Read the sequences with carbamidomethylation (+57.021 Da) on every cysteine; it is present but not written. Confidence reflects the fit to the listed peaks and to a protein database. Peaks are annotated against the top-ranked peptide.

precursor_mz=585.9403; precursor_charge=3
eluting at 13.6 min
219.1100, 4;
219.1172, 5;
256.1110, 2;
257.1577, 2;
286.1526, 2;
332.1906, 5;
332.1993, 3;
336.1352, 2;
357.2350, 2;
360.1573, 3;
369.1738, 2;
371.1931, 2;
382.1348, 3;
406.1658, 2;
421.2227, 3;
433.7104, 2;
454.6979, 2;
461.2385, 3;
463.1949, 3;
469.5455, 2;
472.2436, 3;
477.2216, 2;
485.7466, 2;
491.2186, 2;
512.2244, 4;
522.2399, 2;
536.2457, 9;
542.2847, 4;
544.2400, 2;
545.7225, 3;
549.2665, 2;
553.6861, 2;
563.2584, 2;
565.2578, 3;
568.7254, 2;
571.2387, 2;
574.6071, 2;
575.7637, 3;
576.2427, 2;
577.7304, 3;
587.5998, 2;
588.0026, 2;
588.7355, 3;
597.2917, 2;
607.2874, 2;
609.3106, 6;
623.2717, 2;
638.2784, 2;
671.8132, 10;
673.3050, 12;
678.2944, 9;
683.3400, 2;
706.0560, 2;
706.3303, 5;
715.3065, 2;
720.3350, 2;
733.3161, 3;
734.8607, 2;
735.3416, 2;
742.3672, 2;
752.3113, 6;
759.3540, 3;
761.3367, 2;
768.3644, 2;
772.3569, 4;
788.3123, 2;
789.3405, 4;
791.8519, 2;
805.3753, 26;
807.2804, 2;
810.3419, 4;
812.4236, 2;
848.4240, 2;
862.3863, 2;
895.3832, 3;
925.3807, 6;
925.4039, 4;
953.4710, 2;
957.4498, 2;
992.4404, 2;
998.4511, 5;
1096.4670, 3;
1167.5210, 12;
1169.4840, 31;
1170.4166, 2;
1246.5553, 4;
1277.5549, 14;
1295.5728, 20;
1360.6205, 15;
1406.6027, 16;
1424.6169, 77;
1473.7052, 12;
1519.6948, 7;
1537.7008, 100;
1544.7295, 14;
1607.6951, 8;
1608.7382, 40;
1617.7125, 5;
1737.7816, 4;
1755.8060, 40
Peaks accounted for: 1537.7008: y12 | 1424.6169: y11 | 1755.8060: precursor | 1608.7382: y13 | 1295.5728: y10 | 1406.6027: y11-H2O | 1360.6205: y11-CH4SO | 1277.5549: y10-H2O | 1544.7295: y13-CH4SO | 673.3050: y5 | 1167.5210: y9 | 1473.7052: y12-CH4SO | 536.2457: y4 | 1519.6948: y12-H2O | 609.3106: y5-CH4SO | 219.1100: b2 | 925.4039: y7 | 332.1993: b3 | 733.3161: b12-NH3++ | 461.2385: b4 | 463.1949: y7++ | 421.2227: y3 | 371.1931: int IEQ | 257.1577: y2-NH3
Top candidate: FAIEQEIHDHDM(+15.99)VR
Confidence: 0.99
Alternative assignments: n/a
Modified residues: oxidation on M12
Elemental formula: C75H114N22O25S
Calculated monoisotopic mass: 1754.8046 Da
Protein match: Non-specific serine/threonine protein kinase (Amuc_1769, B2UMN1)
Location: 139-152
Order not fixed by the main ion series: E6-I7, H8-D9, M12-R14

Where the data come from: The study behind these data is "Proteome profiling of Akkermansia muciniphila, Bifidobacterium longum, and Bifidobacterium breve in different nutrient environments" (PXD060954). The specimen is from Akkermansia muciniphila ATCC BAA-835. Conditions of this sample: strain: ATCC BAA-835; treatment: monoculture; medium: BHI base medium; material: cell pellet; time: 24 h. Enzyme used for proteolysis: trypsin. Acquisition instrument: timsTOF Pro.